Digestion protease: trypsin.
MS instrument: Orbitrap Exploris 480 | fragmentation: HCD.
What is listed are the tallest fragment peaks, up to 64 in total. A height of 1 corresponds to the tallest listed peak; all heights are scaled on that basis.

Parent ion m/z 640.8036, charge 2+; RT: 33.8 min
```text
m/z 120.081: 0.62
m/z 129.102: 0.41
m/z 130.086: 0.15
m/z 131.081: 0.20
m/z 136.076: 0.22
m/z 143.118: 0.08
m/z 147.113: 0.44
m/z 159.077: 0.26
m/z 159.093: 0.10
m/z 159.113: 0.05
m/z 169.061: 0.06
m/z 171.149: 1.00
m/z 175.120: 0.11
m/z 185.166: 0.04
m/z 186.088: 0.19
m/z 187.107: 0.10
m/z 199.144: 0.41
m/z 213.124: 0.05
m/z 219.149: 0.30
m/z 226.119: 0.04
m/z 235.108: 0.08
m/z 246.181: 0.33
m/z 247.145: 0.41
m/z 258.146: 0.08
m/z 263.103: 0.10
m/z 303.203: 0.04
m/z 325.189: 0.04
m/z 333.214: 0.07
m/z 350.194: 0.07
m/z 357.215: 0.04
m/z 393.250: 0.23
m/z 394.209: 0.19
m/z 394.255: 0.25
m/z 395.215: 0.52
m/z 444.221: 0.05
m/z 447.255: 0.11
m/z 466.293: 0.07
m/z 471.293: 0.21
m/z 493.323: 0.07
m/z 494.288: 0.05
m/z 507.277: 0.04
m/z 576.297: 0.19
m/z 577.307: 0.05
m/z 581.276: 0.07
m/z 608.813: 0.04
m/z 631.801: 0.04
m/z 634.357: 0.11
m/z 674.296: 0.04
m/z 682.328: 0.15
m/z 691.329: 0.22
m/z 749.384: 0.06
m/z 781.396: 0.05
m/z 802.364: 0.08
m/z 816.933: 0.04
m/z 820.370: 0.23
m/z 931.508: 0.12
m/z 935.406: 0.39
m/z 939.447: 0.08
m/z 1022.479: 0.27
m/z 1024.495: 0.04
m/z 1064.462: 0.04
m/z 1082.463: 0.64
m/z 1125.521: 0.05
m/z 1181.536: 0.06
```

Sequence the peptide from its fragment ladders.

At charge 2+, a precursor m/z of 640.8036 gives a neutral mass of 1279.593 Da.

The y-ion series, read from the C-terminus, with a start of 19.018 (water plus a proton):
y1 147.113: +128.095 = K
y2 246.181: +99.068 = V
y3 333.214: +87.033 = S
y4 447.255: +114.041 = N
y5 576.297: +129.042 = E
y6 691.329: +115.032 = possibly D
y7 820.370: +129.041 = E
y8 935.406: +115.036 = D
y9 1082.463: +147.057 = F
y10 1181.536: +99.073 = V
From the final y ion to the full peptide (MH+): 99.06 = V

From these steps alone: VVFDE{115.032}ENSVK.

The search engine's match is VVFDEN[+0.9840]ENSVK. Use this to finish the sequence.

The gap of 115.032 is N[+0.9840], calculated 115.027.
The peptide's calculated mass is 1279.593 Da.

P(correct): 0.98
Annotation: 171.15 = a2, 1082.46 = y9, 120.08 = Imm-F, 147.11 = y1, 129.10 = y1-18, 247.15 = internal VF, 199.14 = b2, 935.41 = y8, 246.18 = y2, 219.15 = internal VF-28, 820.37 = y7, 691.33 = y6, 576.30 = y5, 130.09 = y1-17, 447.26 = y4, 263.10 = internal FD, 187.11 = internal SV, 802.36 = y7-18, 235.11 = internal FD-28, 333.21 = y3, 1181.54 = y10, 159.11 = internal SV-28, 1064.46 = y9-18, 631.80 = p-18^2+, 674.30 = y6-17